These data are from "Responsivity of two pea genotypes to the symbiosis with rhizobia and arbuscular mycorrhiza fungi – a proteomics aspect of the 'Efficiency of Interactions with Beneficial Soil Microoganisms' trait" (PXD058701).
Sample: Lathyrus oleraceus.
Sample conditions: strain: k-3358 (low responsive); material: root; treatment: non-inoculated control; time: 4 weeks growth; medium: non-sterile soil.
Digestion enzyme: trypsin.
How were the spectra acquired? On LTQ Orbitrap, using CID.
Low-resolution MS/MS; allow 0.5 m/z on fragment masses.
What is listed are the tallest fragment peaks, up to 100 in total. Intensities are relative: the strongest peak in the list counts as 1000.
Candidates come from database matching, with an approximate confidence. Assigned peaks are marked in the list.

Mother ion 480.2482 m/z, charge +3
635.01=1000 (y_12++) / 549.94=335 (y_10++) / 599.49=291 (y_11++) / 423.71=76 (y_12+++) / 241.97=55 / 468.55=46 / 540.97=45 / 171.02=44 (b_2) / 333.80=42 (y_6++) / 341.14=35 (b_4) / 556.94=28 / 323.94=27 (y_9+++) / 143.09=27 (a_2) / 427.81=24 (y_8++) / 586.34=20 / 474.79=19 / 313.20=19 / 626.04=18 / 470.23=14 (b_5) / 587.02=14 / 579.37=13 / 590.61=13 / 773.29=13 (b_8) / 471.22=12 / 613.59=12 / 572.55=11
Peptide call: GIAVEDSTSPHGLR
Certainty: 0.99
Modified residues: none | Bond coverage: 6 of 13 | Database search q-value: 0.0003 | Taxon: Pisum sativum